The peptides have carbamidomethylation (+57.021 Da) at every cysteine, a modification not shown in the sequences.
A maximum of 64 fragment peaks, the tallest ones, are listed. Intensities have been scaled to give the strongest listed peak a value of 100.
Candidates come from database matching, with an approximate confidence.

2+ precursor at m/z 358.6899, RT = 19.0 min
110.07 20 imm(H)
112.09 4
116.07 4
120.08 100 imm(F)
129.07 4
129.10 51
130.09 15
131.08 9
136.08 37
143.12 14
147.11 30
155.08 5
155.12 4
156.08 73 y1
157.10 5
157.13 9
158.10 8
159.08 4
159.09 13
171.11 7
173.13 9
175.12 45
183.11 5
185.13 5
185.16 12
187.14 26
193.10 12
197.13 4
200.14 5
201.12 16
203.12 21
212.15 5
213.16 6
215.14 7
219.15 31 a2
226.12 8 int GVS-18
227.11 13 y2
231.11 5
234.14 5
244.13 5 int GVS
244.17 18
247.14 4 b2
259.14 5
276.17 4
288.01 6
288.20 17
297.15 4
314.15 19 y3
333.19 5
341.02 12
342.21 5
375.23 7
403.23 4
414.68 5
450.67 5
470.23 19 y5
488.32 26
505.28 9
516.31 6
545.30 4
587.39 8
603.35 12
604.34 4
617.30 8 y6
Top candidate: VFGVSAH, probability 0.95
Modified residues: none
Molecular formula: C33H49N9O9
Calculated monoisotopic mass: 715.3653 Da
Mass error: -0.1 ppm
Peptide ends: one end was not made by the enzyme

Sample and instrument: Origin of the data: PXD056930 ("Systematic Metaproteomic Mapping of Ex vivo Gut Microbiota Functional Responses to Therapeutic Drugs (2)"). The digest was prepared with trypsin. Spectra from Orbitrap Exploris 480, fragmentation method HCD.